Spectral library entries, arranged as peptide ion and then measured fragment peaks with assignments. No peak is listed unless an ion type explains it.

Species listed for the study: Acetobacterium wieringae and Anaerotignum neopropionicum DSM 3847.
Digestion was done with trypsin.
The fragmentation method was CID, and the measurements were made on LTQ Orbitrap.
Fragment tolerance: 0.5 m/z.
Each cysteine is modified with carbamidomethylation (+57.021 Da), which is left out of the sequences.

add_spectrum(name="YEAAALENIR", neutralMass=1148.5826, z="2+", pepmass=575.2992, data=[
    (265.2, 21, "a2"),
    (288.3, 4, "y2"),
    (293.1, 40, "b2"),
    (364.2, 19, "b3"),
    (402.3, 15, "y3"),
    (407.2, 4, "a4"),
    (417.3, 3, "b4-H2O"),
    (435.1, 14, "b4"),
    (488.3, 4, "b5-H2O"),
    (506.3, 12, "b5"),
    (531.4, 47, "y4"),
    (566.3, 19, "prec-H2O²⁺"),
    (591.4, 4, "a6"),
    (619.4, 12, "b6"),
    (644.5, 72, "y5"),
    (715.5, 72, "y6"),
    (768.5, 15, "y7-H2O"),
    (786.4, 35, "y7"),
    (857.5, 100, "y8"),
    (862.4, 2, "b8"),
    (958.5, 3, "b9-NH3"),
    (975.3, 5, "b9")
])
How sure: 0.99